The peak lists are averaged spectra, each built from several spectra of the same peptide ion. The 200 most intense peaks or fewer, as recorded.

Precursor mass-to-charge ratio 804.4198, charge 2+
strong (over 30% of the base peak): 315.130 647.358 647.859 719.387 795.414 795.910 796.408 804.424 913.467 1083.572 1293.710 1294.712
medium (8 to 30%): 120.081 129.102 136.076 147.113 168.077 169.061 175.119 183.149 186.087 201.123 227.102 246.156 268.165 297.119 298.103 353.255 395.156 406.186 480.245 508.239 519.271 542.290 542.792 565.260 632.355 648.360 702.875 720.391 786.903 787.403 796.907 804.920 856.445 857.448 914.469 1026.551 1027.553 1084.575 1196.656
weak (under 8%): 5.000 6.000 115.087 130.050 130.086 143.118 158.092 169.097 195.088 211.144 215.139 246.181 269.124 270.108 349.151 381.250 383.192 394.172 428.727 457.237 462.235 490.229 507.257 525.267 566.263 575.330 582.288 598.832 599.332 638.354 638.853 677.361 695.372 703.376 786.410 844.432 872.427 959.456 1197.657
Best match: QGEPLGLGHSILC[+57.0215]AR
Est. probability: 0.99
Modifications: carbamidomethylation on C13
Molecular formula: C68H114N22O21S
Calculated mass: 1606.8250 Da
Explained intensity: 88%
Bond coverage: 13 of 14
Residues the ladder does not order: Q1-G2
Peak identities:
158.09: a_2
168.08: b_2-H2O
169.06: b_2-NH3
175.12: y_1
183.15: internal PL-CO
186.09: b_2
195.09: internal GH
201.12: internal SI
211.14: internal PL
227.10: internal EP
246.16: y_2
268.17: internal PLG
297.12: b_3-H2O
298.10: b_3-NH3
315.13: b_3
381.25: internal PLGL
394.17: b_4-H2O
395.16: b_4-NH3
406.19: y_3
428.73: y_7 2+
457.24: y_8 2+
507.26: b_5-H2O
508.24: b_5-NH3
519.27: y_4
525.27: b_5
542.29: y_10 2+
542.79: y_10 2+ 13C
565.26: b_6-NH3
566.26: b_6-NH3 13C
575.33: internal PLGLGH
582.29: b_6
598.83: y_11 2+
599.33: y_11 2+ 13C
632.36: y_5
638.35: y_12-H2O 2+
638.85: y_12-H2O 2+ 13C
647.36: y_12 2+
647.86: y_12 2+ 13C
648.36: y_12 2+ 13C2
677.36: b_7-H2O
695.37: b_7
702.88: y_13-H2O 2+
703.38: y_13-H2O 2+ 13C
719.39: y_6
720.39: y_6 13C
795.41: p-H2O 2+
795.91: p-NH3 2+
796.41: p-NH3 2+ 13C
796.91: p-NH3 2+ 13C2
804.42: p 2+
804.92: p 2+ 13C
856.45: y_7
857.45: y_7 13C
872.43: b_9-NH3
913.47: y_8
914.47: y_8 13C
959.46: b_10-NH3
1026.55: y_9
1027.55: y_9 13C
1083.57: y_10
1084.58: y_10 13C
1196.66: y_11
1197.66: y_11 13C
1293.71: y_12
1294.71: y_12 13C

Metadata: Derived from Escherichia coli. Fragmentation technique: HCD.